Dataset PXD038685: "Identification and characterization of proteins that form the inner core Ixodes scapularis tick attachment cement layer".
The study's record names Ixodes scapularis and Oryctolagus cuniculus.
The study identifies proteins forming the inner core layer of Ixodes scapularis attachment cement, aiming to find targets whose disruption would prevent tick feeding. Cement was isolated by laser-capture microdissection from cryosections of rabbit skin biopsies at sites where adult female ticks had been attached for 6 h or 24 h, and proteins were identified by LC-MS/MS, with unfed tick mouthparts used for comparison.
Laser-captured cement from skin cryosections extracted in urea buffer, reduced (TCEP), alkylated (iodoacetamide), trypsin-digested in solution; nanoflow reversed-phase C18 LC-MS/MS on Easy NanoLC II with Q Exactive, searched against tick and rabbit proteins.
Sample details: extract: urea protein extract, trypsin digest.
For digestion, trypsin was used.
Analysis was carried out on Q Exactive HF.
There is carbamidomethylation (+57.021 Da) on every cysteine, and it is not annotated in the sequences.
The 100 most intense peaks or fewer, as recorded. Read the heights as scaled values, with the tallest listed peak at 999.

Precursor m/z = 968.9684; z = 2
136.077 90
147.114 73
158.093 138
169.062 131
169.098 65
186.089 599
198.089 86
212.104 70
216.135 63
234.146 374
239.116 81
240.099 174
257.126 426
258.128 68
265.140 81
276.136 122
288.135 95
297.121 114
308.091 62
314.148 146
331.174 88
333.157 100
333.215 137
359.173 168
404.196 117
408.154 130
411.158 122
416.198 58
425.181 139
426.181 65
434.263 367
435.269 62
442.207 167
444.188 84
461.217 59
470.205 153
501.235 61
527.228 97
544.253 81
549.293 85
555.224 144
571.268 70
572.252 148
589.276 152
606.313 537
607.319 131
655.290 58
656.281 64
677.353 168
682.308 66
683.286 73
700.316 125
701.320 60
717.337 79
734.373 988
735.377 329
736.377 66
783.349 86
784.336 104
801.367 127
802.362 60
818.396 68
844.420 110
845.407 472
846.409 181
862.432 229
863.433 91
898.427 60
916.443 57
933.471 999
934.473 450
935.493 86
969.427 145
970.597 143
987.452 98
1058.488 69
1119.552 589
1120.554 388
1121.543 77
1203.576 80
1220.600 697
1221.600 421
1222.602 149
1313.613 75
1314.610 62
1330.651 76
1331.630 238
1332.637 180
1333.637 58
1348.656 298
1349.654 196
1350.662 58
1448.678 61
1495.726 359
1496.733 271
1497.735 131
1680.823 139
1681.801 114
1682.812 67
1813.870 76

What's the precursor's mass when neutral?
Applying (m/z − 1.00728) × 2 yields 1935.922 Da.

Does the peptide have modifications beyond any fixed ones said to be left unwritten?
Negative.

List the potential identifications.
1) NAAGQFQTWAQGAGDTVSK | 99%

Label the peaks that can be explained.
ion	m/z
y1	147.114
a2	158.093
b2-NH3	169.062
b2	186.089
y2-H2O	216.135
y2	234.146
b3-H2O	239.116
b3-NH3	240.099
b3	257.126
b3 isotope	258.128
int. QF	276.136
int. TW	288.135
b4-NH3	297.121
b4	314.148
int. GQF	333.157
y3	333.215
int. TWA	359.173
int. QFQ	404.196
int. QTW	416.198
b5-NH3	425.181
b5-NH3 isotope	426.181
y4	434.263
y4 isotope	435.269
b5	442.207
int. GQFQ	461.217
y5	549.293
b6-H2O	571.268
b6-NH3	572.252
b6	589.276
y6	606.313
y6 isotope	607.319
y7	677.353
b7-NH3	700.316
b7-NH3 isotope	701.320
b7	717.337
y8	734.373
y8 isotope	735.377
y8 2nd isotope	736.377
y9-H2O	844.420
y9-NH3	845.407
y9-NH3 isotope	846.409
y9	862.432
y9 isotope	863.433
y10-NH3	916.443
y10	933.471
y10 isotope	934.473
y11	1119.552
y11 isotope	1120.554
y12	1220.600
y12 isotope	1221.600
y12 2nd isotope	1222.602
b13-H2O	1313.613
b13-H2O isotope	1314.610
y13-H2O	1330.651
b13	1331.630
b13 isotope	1332.637
b13 2nd isotope	1333.637
y13	1348.656
y13 isotope	1349.654
y13 2nd isotope	1350.662
y14	1495.726
y14 isotope	1496.733
y14 2nd isotope	1497.735
y16	1680.823

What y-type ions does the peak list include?
y1, y2, y3, y4, y5, y6, y7, y8, y9, y10, y11, y12, y13, y14 and y16.